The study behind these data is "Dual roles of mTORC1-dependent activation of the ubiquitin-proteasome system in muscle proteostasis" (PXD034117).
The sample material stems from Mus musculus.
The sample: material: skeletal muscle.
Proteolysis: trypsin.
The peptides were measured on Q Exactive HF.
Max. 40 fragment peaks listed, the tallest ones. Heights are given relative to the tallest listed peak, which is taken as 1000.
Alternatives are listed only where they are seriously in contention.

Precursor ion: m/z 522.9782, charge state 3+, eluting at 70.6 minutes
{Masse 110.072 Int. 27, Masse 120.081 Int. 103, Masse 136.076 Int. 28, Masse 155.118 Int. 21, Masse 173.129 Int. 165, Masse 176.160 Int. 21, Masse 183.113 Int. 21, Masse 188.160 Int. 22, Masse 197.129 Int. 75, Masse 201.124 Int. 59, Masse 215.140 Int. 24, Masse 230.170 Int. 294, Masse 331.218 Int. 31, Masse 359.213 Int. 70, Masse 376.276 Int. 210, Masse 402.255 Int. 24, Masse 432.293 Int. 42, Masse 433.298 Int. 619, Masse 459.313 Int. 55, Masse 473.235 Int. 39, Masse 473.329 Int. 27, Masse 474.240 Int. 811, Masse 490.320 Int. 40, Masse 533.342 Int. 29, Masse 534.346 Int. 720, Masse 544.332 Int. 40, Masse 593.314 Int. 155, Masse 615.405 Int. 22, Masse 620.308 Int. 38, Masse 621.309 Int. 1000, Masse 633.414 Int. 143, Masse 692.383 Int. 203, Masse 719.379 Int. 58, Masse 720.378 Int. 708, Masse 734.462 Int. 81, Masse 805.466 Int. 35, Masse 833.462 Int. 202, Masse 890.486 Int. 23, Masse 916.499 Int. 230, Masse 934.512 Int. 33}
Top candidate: (+229.16)-EDFVLTVTGK(+229.16) - confident
Formula: C66[13C]8H121N13[15N]2O21
Monoisotopic mass: 1565.9071 Da
Share of listed intensity explained: 92%
Backbone bonds with an ion: 9 of 9
Order taken from the database: none
Explained peaks: imm F 120.081 | TV-CO internal 173.129 | TV-H2O internal 183.113 | LT-H2O internal 197.129 | TV internal 201.124 | LT internal 215.140 | intact tag 230.170 | a1 331.218 | b1 359.213 | y1 376.276 | y2 433.298 | b2 474.240 | y3 534.346 | a3 593.314 | y4-H2O 615.405 | b3 621.309 | y4 633.414 | a4 692.383 | b4 720.378 | y5 734.462 | a5 805.466 | b5 833.462 | b6-H2O 916.499 | b6 934.512